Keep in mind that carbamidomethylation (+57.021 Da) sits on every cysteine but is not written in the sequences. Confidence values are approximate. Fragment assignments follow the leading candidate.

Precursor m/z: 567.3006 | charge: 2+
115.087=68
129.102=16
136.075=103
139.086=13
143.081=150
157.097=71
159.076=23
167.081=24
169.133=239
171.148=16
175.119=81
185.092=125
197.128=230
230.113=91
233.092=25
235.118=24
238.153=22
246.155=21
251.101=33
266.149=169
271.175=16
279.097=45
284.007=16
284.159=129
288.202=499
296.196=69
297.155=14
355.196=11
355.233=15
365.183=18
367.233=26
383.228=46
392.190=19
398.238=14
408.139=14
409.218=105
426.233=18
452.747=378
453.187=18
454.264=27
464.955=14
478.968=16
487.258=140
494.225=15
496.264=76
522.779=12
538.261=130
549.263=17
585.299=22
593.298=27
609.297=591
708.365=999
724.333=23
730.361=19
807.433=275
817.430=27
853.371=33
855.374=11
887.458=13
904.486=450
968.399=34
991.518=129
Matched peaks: 115.087 [a2], 136.075 [immonium Y], 143.081 [b2], 157.097 [int. SP-CO], 159.076 [int. AS], 167.081 [int. SP-H2O], 169.133 [int. PV-CO], 175.119 [y1], 185.092 [int. SP], 197.128 [int. PV], 230.113 [b3], 246.155 [y2], 266.149 [int. SPV-H2O], 284.159 [int. SPV], 296.196 [int. PVV], 355.196 [int. ASPV], 367.233 [int. PVVA], 383.228 [int. SPVV], 392.190 [y3-NH3], 398.238 [a5], 409.218 [y3], 426.233 [b5], 452.747 [y8^2+], 487.258 [y9-H2O^2+], 496.264 [y9^2+], 522.779 [y10-H2O^2+], 538.261 [y4], 609.297 [y5], 708.365 [y6], 807.433 [y7], 887.458 [y8-NH3], 904.486 [y8], 991.518 [y9]
Best match: AASPVVAEYAR
Confidence in the match: 99%
Molecular formula: C50H80N14O16
Precursor mass error: -0.9 ppm
Cleavages seen: 9 of 10
Protein match: Lck-interacting transmembrane adapter 1 (LIME1, Q9H400)
Organism: Homo sapiens
Residues the ladder does not order: none

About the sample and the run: Sampled organism(s): Homo sapiens. Fragmentation technique: HCD.